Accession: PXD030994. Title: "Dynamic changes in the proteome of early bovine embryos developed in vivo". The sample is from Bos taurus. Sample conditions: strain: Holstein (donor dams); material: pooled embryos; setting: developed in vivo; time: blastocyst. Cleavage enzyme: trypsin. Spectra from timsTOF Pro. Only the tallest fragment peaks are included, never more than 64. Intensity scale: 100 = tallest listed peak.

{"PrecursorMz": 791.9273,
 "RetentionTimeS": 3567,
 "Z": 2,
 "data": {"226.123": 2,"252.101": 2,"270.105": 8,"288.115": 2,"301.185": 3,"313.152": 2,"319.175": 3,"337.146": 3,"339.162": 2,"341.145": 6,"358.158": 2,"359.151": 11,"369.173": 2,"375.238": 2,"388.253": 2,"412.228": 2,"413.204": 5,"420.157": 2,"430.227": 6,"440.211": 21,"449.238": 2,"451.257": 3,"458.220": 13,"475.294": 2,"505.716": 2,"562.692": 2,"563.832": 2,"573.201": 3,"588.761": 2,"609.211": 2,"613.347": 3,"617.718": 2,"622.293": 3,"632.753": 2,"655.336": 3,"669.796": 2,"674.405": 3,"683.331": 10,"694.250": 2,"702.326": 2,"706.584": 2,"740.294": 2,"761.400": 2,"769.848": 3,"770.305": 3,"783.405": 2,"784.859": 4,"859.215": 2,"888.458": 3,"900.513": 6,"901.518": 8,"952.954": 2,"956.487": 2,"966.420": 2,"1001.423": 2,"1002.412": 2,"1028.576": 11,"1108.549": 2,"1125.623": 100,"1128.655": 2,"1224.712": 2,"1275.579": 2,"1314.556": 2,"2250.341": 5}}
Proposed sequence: GETAVPGAPETLTALR [0.90]
Modifications: none; Molecular formula: C68H115N19O24; Calculated mass: 1581.8362 Da; Error: +2.4 ppm; Cleavages seen: 6 of 15; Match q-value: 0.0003; Protein match: Glycerol-3-phosphate phosphatase (PGP, Q2T9S4); Taxon: Bos taurus; Order not shown by the fragments: G1-T3, G7-A8, P9-E10, T11-R16
Fragment matches:
y11 1125.623
b5-H2O 440.211
b5 458.220
y10 1028.576
b4 359.151
b8 683.331
b3-H2O 270.105
b4-H2O 341.145
a5 430.227
y8 900.513
a8 655.336
y6 674.405
precursor-NH3(2+) 783.405
y12 1224.712
b3 288.115